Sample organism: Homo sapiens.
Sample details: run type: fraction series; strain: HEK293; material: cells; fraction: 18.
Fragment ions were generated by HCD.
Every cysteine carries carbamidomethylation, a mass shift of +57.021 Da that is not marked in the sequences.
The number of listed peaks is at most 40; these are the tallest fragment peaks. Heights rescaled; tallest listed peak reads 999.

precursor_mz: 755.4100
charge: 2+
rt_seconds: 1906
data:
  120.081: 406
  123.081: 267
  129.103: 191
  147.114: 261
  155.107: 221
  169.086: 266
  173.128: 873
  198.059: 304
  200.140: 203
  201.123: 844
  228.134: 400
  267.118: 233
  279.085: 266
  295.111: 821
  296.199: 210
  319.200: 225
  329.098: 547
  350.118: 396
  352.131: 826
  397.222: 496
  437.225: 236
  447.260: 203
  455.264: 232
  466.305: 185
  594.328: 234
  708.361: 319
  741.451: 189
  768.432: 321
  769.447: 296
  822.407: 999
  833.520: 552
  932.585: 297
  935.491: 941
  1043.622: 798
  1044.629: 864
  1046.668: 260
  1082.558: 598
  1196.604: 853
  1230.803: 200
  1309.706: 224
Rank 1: SLLNFLNNFQTAK (0.99)
Protein: Intermembrane lipid transfer protein VPS13C (VPS13C, Q709C8) | Precursor neutral mass: 1508.805 Da | Stretches of unproven order: S1-L2, T11-A12
Ion assignments: 822.407 [y7+]; 935.491 [y8+]; 173.128 [a2+]; 1196.604 [y10+]; 201.123 [b2+]; 1082.558 [y9+]; 120.081 [imm. F]; 228.134 [int. LN]; 708.361 [y6+]; 147.114 [y1+]; 594.328 [y5+]; 319.200 [y3+]; 1309.706 [y11+]; 296.199 [b3-H2O+]; 447.260 [y4+]; 200.140 [y2-H2O+]; 129.103 [y1-H2O+]